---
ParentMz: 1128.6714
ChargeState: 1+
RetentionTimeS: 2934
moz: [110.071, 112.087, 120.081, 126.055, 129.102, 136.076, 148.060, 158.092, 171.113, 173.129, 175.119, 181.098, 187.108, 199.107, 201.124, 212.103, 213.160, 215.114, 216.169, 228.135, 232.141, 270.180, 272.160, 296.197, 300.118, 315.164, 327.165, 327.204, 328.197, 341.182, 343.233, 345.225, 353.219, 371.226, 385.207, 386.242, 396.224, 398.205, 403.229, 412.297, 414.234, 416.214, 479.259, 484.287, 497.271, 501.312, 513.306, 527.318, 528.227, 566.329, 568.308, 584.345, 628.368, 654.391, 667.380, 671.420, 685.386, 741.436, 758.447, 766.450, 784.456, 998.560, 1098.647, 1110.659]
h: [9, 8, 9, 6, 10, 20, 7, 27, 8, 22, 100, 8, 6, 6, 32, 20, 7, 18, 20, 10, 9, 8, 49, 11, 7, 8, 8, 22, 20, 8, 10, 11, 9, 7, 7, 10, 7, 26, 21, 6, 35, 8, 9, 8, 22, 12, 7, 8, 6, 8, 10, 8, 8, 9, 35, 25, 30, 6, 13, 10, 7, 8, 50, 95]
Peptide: SLAVSGLGVIGR
Estimated confidence: 0.99
Close rivals: none
PTMs: none; Molecular formula: C49H89N15O15; Theoretical neutral mass: 1127.6663 Da; Mass error: -1.9 ppm; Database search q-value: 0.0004; Source protein: DNA topoisomerase 2-beta (Top2b, Q64511); Protein positions: 476-487; Order taken from the database: S1-L2, G6-L7
Fragment ions: 175.12 = y1, 232.14 = y2, 345.23 = y3, 501.31 = y5, 671.42 = y7, 758.45 = y8, 201.12 = b2, 272.16 = b3, 371.23 = b4, 628.37 = b7, 685.39 = b8, 784.46 = b9, 654.39 = y7-NH3, 497.27 = b6-H2O, 667.38 = b8-H2O, 766.45 = b9-H2O, 173.13 = a2, 343.23 = a4, 1110.66 = parent-H2O, 171.11 = internal-AV, 187.11 = internal-VS, 213.16 = internal-VI, 228.14 = internal-GLG, 270.18 = internal-LGV, 315.16 = internal-AVSG, 327.20 = internal-GLGV, 112.09 = imm(R-NH3)

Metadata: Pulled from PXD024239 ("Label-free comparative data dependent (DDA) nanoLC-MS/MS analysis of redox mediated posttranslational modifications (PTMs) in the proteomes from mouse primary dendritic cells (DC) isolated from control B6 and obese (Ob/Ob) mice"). Sample species: Mus musculus. Peptides were generated by digestion with trypsin. These spectra were measured on Q Exactive HF.